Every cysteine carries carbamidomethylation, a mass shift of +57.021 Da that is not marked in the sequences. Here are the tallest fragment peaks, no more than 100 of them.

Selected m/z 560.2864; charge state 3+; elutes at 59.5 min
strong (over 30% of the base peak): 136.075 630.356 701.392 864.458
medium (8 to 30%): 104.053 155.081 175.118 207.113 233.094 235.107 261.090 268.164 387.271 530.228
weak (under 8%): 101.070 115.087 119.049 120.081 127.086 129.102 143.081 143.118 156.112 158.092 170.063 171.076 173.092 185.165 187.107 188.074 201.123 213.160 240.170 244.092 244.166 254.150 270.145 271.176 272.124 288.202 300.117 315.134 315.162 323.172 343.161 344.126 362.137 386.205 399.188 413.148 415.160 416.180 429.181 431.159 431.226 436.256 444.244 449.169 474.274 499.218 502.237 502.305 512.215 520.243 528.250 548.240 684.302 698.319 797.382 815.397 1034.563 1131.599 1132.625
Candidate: METSVPGIYAAGDVIR (confidence 0.99)
Molecular formula: C73H119N19O24S
Error: -1.3 ppm
From protein: Thioredoxin reductase (HMPREF9195_02121, A0AA87TE86)
Protein positions: 267-282
Residues whose order the peaks leave open: M1-E2, G7-I8, A11-D13
Interpreted peaks: 175.118 (y1) | 288.202 (y2) | 387.271 (y3) | 630.356 (y6) | 701.392 (y7) | 864.458 (y8) | 1034.563 (y10) | 261.090 (b2) | 362.137 (b3) | 449.169 (b4) | 548.240 (b5) | 815.397 (b8) | 158.092 (y1-NH3) | 271.176 (y2-NH3) | 344.126 (b3-H2O) | 431.159 (b4-H2O) | 530.228 (b5-H2O) | 684.302 (b7-H2O) | 797.382 (b8-H2O) | 233.094 (a2) | 520.243 (a5) | 115.087 (int(AA-CO)) | 127.086 (int(PG-CO)) | 143.081 (int(AA)) | 155.081 (int(PG)) | 185.165 (int(VI-CO)) | 187.107 (int(SV)) | 207.113 (int(YA-CO)) | 213.160 (int(VI)) | 235.107 (int(YA)) | 244.092 (int(AGD)) | 254.150 (int(VPG)) | 268.164 (int(PGI)) | 272.124 (int(GDV)) | 343.161 (int(AGDV)) | 431.226 (int(PGIY)) | 104.053 (M immonium) | 136.075 (Y immonium)

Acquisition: Conditions of this sample: material: cell pellet. The protease used was trypsin. Data acquired on Q Exactive.